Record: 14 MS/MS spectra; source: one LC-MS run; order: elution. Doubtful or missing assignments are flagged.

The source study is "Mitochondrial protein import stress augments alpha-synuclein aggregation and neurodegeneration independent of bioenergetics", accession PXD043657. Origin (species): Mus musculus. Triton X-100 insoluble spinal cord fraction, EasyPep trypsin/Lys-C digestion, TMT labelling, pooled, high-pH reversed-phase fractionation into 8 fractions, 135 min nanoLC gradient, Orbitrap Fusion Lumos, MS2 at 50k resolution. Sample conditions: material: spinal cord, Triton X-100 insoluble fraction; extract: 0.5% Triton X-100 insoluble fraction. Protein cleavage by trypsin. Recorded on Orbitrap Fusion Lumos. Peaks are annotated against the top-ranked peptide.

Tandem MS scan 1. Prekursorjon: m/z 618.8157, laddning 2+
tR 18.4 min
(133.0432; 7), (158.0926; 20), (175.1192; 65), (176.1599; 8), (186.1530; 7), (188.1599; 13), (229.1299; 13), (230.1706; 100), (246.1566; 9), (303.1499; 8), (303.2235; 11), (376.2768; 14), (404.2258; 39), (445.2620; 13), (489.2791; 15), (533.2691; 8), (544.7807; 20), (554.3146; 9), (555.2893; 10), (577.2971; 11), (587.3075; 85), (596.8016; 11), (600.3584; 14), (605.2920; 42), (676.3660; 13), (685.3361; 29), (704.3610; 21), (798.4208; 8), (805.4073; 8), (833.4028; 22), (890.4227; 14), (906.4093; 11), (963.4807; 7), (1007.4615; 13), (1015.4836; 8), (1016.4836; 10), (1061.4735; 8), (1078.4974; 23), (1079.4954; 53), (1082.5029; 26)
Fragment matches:
175.1192  y_1
246.1566  y_2
404.2258  y_4
533.2691  y_5
906.4093  y_8
445.2620  b_2
605.2920  b_3
704.3610  b_4
833.4028  b_5
890.4227  b_6
158.0926  y_1-NH3
229.1299  y_2-NH3
303.2235  a_1
577.2971  a_3
676.3660  a_4
805.4073  a_5
133.0432  imm C(cam)
230.1706  tag ion
Peptide: (+229.16)-TNC(+57.02)VEGTAR (secure, 99%)
Mods: a TMT 6/10/11-plex tag on the N-terminus and carbamidomethylation on C3
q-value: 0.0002

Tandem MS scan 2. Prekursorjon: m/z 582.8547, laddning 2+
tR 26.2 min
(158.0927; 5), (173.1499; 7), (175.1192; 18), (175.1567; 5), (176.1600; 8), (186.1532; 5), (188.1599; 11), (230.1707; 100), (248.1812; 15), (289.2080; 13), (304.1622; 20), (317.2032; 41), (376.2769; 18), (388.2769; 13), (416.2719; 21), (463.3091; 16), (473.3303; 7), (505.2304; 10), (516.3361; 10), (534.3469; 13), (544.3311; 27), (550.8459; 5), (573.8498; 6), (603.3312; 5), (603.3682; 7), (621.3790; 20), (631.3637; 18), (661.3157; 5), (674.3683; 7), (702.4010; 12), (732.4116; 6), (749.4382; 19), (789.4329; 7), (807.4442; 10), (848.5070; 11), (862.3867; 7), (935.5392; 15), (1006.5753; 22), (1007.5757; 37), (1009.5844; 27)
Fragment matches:
376.2769  y_1
463.3091  y_2
534.3469  y_3
621.3790  y_4
749.4382  y_5
848.5070  y_6
317.2032  b_1
416.2719  b_2
544.3311  b_3
631.3637  b_4
702.4010  b_5
789.4329  b_6
603.3682  y_4-H2O
732.4116  y_5-NH3
289.2080  a_1
388.2769  a_2
516.3361  a_3
573.8498  prec-H2O^2+
230.1707  tag ion
Peptide: (+229.16)-SVQSASK(+229.16) (secure, 99%)
Mods: a TMT 6/10/11-plex tag on the N-terminus and a TMT 6/10/11-plex tag on K7
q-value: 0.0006
Protein: Pleckstrin and Sec7 domain containing 3 (Psd3, Q8C0E9)
Taxon: Mus musculus

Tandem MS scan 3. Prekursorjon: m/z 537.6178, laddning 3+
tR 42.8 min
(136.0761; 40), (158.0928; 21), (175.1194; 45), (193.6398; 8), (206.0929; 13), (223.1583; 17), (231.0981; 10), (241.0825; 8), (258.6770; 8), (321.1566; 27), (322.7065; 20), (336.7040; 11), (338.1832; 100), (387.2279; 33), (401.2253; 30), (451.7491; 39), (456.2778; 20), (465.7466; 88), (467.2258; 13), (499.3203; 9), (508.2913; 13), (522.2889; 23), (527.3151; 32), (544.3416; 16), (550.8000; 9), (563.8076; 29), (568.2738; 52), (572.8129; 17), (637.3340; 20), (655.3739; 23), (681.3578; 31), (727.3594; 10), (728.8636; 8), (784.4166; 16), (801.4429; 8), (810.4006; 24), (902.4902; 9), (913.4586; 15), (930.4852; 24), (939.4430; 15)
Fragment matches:
175.1194  y_1
338.1832  y_2
467.2258  y_3
568.2738  y_4
681.3578  y_5
810.4006  y_6
939.4430  y_7
193.6398  b_1^2+
544.3416  b_3
336.7040  b_4^2+
801.4429  b_5
401.2253  b_5^2+
930.4852  b_6
465.7466  b_6^2+
522.2889  b_7^2+
572.8129  b_8^2+
637.3340  b_9^2+
158.0928  y_1-NH3
321.1566  y_2-NH3
456.2778  b_2-NH3
527.3151  b_3-NH3
655.3739  b_4-NH3
784.4166  b_5-NH3
913.4586  b_6-NH3
563.8076  b_8-H2O^2+
902.4902  a_6
231.0981  internal-TE
136.0761  imm Y
Peptide: (+229.16)-RSAQEEITEYR (secure, 99%)
Mods: a TMT 6/10/11-plex tag on the N-terminus
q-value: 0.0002
Protein: Neurofilament heavy polypeptide (Nefh, P19246)
Taxon: Mus musculus

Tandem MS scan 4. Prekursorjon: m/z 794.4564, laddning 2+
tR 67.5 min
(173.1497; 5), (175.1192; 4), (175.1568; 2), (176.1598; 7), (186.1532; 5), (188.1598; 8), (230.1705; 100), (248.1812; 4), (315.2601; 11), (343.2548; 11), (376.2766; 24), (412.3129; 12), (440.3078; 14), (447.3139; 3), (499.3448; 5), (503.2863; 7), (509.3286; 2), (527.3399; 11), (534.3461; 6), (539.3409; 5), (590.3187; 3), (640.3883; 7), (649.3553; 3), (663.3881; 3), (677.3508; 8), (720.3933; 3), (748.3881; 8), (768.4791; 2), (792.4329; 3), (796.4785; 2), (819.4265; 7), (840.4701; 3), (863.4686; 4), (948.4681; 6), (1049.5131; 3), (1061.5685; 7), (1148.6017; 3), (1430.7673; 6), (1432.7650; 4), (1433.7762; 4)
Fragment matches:
376.2766  y_1
447.3139  y_2
534.3461  y_3
663.3881  y_4
792.4329  y_5
863.4686  y_6
1061.5685  y_8
1148.6017  y_9
440.3078  b_2
527.3399  b_3
796.4785  b_6
509.3286  b_3-H2O
412.3129  a_2
499.3448  a_3
768.4791  a_6
230.1705  tag ion
Peptide: (+229.16)-PLSPTAEESAK(+229.16) (secure, 99%)
Mods: a TMT 6/10/11-plex tag on the N-terminus and a TMT 6/10/11-plex tag on K11
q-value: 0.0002
Protein: Protein bassoon (Bsn, O88737)
Taxon: Mus musculus

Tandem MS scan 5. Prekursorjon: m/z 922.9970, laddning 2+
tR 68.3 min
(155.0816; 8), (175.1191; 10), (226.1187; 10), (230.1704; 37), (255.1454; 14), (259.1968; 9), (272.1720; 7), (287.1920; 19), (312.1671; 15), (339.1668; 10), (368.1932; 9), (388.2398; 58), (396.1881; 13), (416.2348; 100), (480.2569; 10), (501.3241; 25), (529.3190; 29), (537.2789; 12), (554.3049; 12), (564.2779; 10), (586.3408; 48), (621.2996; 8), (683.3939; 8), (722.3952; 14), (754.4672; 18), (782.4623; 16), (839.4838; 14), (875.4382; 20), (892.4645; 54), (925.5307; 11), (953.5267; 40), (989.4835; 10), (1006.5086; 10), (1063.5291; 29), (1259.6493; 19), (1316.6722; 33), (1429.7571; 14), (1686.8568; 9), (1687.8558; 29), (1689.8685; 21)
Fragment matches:
175.1191  y_1
272.1720  y_2
554.3049  y_6
722.3952  y_8
892.4645  y_10
1006.5086  y_11
1063.5291  y_12
1259.6493  y_14
1316.6722  y_15
1429.7571  y_16
287.1920  b_1
416.2348  b_2
529.3190  b_3
586.3408  b_4
683.3939  b_5
782.4623  b_6
839.4838  b_7
953.5267  b_8
255.1454  y_2-NH3
312.1671  y_3-NH3
480.2569  y_5-NH3
537.2789  y_6-NH3
875.4382  y_10-NH3
989.4835  y_11-NH3
259.1968  a_1
388.2398  a_2
501.3241  a_3
754.4672  a_6
925.5307  a_8
155.0816  internal-GP
226.1187  internal-GPA
339.1668  internal-P(+15.99)GPA
368.1932  internal-PVGN
396.1881  internal-P(+15.99)GPAG
230.1704  tag ion
Peptide: (+229.16)-GELGPVGNP(+15.99)GPAGPAGPR (favoured, 75%)

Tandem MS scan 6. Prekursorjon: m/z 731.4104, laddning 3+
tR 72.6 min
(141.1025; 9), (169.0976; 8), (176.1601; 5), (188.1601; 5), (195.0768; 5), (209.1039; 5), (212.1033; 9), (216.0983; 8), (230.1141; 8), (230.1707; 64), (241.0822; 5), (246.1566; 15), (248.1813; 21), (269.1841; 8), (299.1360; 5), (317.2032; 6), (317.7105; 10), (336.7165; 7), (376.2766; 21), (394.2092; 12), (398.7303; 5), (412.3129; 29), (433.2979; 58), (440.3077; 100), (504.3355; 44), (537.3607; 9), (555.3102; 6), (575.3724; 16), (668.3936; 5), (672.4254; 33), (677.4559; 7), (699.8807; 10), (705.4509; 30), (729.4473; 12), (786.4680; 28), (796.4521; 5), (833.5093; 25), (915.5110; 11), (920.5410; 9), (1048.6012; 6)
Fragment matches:
376.2766  y_1
433.2979  y_2
504.3355  y_3
575.3724  y_4
672.4254  y_5
336.7165  y_5^2+
729.4473  y_6
786.4680  y_7
915.5110  y_8
440.3077  b_2
537.3607  b_3
705.4509  b_5
833.5093  b_6
920.5410  b_7
1048.6012  b_8
412.3129  a_2
677.4559  a_5
141.1025  internal-PA-CO
169.0976  internal-PA
212.1033  internal-GGP
216.0983  internal-QS
230.1141  internal-QT
394.2092  internal-PPAQ
230.1707  tag ion
Peptide: (+229.16)-PLPPAQSQTQEGGPAAGK(+229.16) (secure, 99%)
Mods: a TMT 6/10/11-plex tag on the N-terminus and a TMT 6/10/11-plex tag on K18
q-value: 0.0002
Protein: Microtubule-associated protein 6 (Map6, Q7TSJ2)
Taxon: Mus musculus

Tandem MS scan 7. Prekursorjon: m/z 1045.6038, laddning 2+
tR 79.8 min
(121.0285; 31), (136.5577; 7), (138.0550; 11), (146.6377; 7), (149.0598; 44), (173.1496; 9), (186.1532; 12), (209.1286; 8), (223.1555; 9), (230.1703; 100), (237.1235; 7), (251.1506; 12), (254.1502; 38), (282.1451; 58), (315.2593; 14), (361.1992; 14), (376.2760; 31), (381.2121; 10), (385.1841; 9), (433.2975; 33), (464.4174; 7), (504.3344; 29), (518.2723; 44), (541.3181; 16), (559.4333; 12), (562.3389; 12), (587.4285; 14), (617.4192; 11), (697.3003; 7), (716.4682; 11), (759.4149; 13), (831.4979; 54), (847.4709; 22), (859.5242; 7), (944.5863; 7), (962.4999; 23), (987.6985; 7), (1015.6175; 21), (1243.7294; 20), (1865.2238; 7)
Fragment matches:
376.2760  y_1
433.2975  y_2
562.3389  y_3
847.4709  y_6
962.4999  y_7
587.4285  b_1
716.4682  b_2
831.4979  b_3
944.5863  b_4
1015.6175  b_5
1243.7294  b_7
559.4333  a_1
230.1703  tag ion
Peptide: (+229.16)-K(+229.16)EDIAIN(+0.98)GEVEGK(+229.16) (probable, 90%)
Mods: a TMT 6/10/11-plex tag on the N-terminus, a TMT 6/10/11-plex tag on K1, deamidation on N7 and a TMT 6/10/11-plex tag on K13
Protein: Neurofilament medium polypeptide (Nefm, P08553)
Taxon: Mus musculus

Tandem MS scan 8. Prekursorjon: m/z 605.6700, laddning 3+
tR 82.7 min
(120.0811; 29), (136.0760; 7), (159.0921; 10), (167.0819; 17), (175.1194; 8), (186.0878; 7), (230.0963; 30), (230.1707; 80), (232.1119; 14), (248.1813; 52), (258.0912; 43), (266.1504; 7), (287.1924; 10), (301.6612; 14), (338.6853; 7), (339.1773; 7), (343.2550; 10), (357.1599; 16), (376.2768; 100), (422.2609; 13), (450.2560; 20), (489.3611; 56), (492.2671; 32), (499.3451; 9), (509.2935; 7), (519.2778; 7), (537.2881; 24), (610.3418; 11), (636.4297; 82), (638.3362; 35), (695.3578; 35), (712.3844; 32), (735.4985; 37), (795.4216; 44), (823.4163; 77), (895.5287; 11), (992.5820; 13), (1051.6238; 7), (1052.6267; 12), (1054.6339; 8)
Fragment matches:
376.2768  y_1
489.3611  y_2
636.4297  y_3
735.4985  y_4
895.5287  y_5
992.5820  y_6
287.1924  b_1
450.2560  b_2
537.2881  b_3
638.3362  b_4
695.3578  b_5
823.4163  b_6
519.2778  b_3-H2O
422.2609  a_2
509.2935  a_3
610.3418  a_4
795.4216  a_6
186.0878  internal-GQ
230.0963  internal-PC(+57.02)-CO
258.0912  internal-PC(+57.02)
357.1599  internal-PC(+57.02)V
120.0811  imm F
136.0760  imm Y
230.1707  tag ion
Peptide: (+229.16)-GYSTGQPC(+57.02)VFIK(+229.16) (secure, 99%)
Mods: a TMT 6/10/11-plex tag on the N-terminus, carbamidomethylation on C8 and a TMT 6/10/11-plex tag on K12
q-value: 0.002
Protein: Sodium/potassium-transporting ATPase subunit beta-2 (Atp1b2, P14231)
Taxon: Mus musculus

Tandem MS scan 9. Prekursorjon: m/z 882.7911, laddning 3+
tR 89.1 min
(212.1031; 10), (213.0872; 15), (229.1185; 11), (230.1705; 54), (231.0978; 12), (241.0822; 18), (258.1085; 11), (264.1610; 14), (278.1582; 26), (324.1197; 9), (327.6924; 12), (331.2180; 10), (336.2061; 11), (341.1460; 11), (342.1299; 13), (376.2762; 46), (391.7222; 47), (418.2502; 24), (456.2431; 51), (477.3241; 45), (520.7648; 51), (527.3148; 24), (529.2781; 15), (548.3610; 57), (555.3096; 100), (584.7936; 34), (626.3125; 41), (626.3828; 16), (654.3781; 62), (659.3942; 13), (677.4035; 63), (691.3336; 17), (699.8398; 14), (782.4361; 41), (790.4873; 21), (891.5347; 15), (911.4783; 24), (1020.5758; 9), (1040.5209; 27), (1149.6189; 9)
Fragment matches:
376.2762  y_1
477.3241  y_2
548.3610  y_3
677.4035  y_4
790.4873  y_5
891.5347  y_6
1020.5758  y_7
1149.6189  y_8
331.2180  b_1
418.2502  b_2
555.3096  b_3
278.1582  b_3^2+
654.3781  b_4
327.6924  b_4^2+
782.4361  b_5
391.7222  b_5^2+
911.4783  b_6
456.2431  b_6^2+
1040.5209  b_7
520.7648  b_7^2+
584.7936  b_8^2+
699.8398  b_10^2+
659.3942  y_4-H2O
626.3125  b_9-H2O^2+
527.3148  a_3
626.3828  a_4
213.0872  internal-TE-H2O
229.1185  internal-EV
231.0978  internal-TE
258.1085  internal-QE
230.1705  tag ion
Peptide: (+229.16)-TSHVQEEQTEVEETIEATK(+229.16) (secure, 99%)
Mods: a TMT 6/10/11-plex tag on the N-terminus and a TMT 6/10/11-plex tag on K19
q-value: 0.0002
Protein: Neurofilament light polypeptide (Nefl, P08551)
Taxon: Mus musculus

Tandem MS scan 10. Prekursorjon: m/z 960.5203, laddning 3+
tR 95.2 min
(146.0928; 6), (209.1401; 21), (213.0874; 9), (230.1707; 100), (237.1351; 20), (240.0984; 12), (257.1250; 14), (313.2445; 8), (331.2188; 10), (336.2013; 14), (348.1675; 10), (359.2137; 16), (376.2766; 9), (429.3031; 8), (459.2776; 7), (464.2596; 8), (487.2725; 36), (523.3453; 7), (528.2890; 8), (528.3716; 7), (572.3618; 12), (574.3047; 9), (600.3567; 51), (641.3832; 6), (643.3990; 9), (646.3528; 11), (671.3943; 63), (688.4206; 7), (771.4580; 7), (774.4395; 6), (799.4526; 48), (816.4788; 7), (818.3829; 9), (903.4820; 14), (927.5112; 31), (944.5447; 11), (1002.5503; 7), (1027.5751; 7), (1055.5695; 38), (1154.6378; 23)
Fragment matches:
359.2137  b_1
487.2725  b_2
600.3567  b_3
671.3943  b_4
799.4526  b_5
927.5112  b_6
1055.5695  b_7
1154.6378  b_8
646.3528  b_9^2+
331.2188  a_1
459.2776  a_2
572.3618  a_3
643.3990  a_4
771.4580  a_5
1027.5751  a_7
209.1401  internal-VH-CO
213.0874  internal-PD
237.1351  internal-VH
257.1250  internal-QQ
336.2013  internal-VHV
429.3031  internal-AK(+229.16)
464.2596  internal-QVHV
528.3716  internal-VAK(+229.16)
641.3832  internal-AK(+229.16)PD
230.1707  tag ion
Peptide: (+229.16)-EQLAQQQVHVEMDVAK(+229.16)PDLTAA (probable, 90%)
Mods: a TMT 6/10/11-plex tag on the N-terminus and a TMT 6/10/11-plex tag on K16
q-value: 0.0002
Protein: Glial fibrillary acidic protein (Gfap, P03995)
Taxon: Mus musculus

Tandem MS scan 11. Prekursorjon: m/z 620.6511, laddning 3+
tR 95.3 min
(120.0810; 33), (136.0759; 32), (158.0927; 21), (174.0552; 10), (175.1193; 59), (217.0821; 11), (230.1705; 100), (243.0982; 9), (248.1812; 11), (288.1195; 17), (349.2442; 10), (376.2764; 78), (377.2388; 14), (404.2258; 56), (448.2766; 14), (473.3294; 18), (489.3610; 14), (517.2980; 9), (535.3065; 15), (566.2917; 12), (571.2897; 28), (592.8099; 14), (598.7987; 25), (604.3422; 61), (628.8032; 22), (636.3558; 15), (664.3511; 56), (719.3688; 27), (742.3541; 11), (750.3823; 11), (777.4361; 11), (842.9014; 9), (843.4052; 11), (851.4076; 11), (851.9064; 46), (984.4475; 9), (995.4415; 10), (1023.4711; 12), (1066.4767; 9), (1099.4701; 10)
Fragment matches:
175.1193  y_1
604.3422  y_6
719.3688  y_7
598.7987  y_12^2+
742.3541  y_15^2+
377.2388  b_1
448.2766  b_2
535.3065  b_3
664.3511  b_4
777.4361  b_5
158.0927  y_1-NH3
995.4415  y_10-NH3
1066.4767  y_11-NH3
517.2980  b_3-H2O
349.2442  a_1
636.3558  a_4
217.0821  internal-SE
288.1195  internal-ASE
120.0810  imm F
230.1705  tag ion
Peptide: (+229.16)-FASEIAGVDDLGTTGR with a sodium ion in place of a proton (+21.982 Da); the site is not settled (probable, 90%)
Protein: NADH-ubiquinone oxidoreductase 75 kDa subunit, mitochondrial (Ndufs1, Q91VD9)
Taxon: Mus musculus

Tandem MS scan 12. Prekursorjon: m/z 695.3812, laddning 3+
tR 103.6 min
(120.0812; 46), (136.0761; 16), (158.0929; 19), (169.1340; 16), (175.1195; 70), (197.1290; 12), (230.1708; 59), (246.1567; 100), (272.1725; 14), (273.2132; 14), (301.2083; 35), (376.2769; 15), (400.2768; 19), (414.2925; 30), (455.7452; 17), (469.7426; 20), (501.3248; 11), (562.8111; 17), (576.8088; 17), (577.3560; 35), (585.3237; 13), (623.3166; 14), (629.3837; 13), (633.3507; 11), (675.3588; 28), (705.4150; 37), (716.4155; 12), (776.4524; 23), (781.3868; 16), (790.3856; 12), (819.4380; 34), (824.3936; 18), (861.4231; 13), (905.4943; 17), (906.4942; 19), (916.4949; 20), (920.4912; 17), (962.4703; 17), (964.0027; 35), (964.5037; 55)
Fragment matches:
175.1195  y_1
246.1567  y_2
623.3166  y_5
819.4380  y_7
301.2083  b_1
400.2768  b_2
501.3248  b_3
629.3837  b_4
716.4155  b_5
158.0929  y_1-NH3
273.2132  a_1
120.0812  imm F
230.1708  tag ion
Peptide: (+229.16)-AVTQSAEITIPVTFEAR with a sodium ion in place of a proton (+21.982 Da); the site is not settled (probable, 90%)
Protein: Heat shock protein beta-1 (Hspb1, P14602)
Taxon: Mus musculus

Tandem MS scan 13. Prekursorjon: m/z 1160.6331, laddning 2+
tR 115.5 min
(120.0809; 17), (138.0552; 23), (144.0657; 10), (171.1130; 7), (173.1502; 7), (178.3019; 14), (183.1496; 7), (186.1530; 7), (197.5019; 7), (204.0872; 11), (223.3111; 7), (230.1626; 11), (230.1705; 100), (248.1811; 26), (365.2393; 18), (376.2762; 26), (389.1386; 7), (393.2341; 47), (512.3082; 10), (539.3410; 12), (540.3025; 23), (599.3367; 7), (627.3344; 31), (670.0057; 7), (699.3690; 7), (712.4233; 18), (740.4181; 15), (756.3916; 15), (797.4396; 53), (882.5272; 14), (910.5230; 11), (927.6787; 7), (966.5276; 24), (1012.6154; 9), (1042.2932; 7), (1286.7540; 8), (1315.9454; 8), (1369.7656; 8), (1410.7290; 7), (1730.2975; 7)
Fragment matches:
376.2762  y_1
539.3410  y_2
699.3690  y_3
756.3916  y_4
966.5276  y_6
393.2341  b_1
540.3025  b_2
627.3344  b_3
740.4181  b_4
797.4396  b_5
910.5230  b_6
365.2393  a_1
512.3082  a_2
599.3367  a_3
712.4233  a_4
882.5272  a_6
171.1130  internal-LG
120.0809  imm F
230.1705  tag ion
Peptide: (+229.16)-YFSLGLPTGSTPLGC(+57.02)YK(+229.16) selected as M+1 (secure, 99%)
Mods: a TMT 6/10/11-plex tag on the N-terminus, carbamidomethylation on C15 and a TMT 6/10/11-plex tag on K17
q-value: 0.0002
Protein: Glucosamine-6-phosphate deaminase 2 (Gnpda2, Q9CRC9)
Taxon: Mus musculus

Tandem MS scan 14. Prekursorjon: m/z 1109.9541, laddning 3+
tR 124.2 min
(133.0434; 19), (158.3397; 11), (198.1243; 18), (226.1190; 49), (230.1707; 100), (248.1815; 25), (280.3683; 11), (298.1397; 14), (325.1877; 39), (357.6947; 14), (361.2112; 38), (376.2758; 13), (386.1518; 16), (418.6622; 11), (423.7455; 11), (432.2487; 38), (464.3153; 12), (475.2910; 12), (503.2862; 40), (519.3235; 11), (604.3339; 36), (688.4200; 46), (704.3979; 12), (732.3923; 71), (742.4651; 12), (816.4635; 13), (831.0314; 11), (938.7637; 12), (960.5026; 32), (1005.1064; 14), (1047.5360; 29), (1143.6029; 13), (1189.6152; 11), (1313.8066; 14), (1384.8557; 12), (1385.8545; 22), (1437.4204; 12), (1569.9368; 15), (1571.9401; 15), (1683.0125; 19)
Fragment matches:
376.2758  y_1
688.4200  y_4
1313.8066  y_10
1384.8557  y_11
1569.9368  y_13
1683.0125  y_14
361.2112  b_1
432.2487  b_2
503.2862  b_3
604.3339  b_4
732.3923  b_5
960.5026  b_7
1047.5360  b_8
1143.6029  b_9-NH3
475.2910  a_3
704.3979  a_5
198.1243  internal-PQ-CO
226.1190  internal-PQ
325.1877  internal-PQV
386.1518  internal-C(+57.02)PQ
133.0434  imm C(cam)
230.1707  tag ion
1385.8545  y_11 iso1
Peptide: (+229.16)-MAATQIDSLC(+57.02)PQVINAALTLAARPQSK(+229.16) selected as M+1 (secure, 99%)
Mods: a TMT 6/10/11-plex tag on the N-terminus, carbamidomethylation on C10 and a TMT 6/10/11-plex tag on K27
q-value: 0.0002
Protein: Catenin alpha-2 (Ctnna2, Q61301)
Taxon: Mus musculus